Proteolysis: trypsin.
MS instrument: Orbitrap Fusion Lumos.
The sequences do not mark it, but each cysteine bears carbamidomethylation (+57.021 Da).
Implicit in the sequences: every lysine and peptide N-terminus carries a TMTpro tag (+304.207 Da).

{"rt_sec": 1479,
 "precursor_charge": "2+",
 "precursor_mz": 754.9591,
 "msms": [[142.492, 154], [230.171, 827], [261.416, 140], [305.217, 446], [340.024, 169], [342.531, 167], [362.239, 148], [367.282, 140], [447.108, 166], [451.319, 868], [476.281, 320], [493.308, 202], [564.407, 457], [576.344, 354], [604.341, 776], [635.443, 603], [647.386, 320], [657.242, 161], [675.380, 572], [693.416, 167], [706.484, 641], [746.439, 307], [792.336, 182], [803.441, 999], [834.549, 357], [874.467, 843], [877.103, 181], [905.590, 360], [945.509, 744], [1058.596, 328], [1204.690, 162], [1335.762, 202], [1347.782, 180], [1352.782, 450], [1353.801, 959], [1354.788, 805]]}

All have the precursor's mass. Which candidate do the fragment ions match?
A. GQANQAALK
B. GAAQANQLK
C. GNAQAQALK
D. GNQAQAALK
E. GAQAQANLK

Selected: D, GNQAQAALK.

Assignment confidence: 99%
What each peak is:
ion	m/z
y1	451.319
y2	564.407
y3	635.443
y4	706.484
y5	834.549
y6	905.590
b1	362.239
b2	476.281
b3	604.341
b4	675.380
b5	803.441
b6	874.467
b7	945.509
b8	1058.596
a3	576.344
a4	647.386
parent-17^2+	746.439
cleaved tag	305.217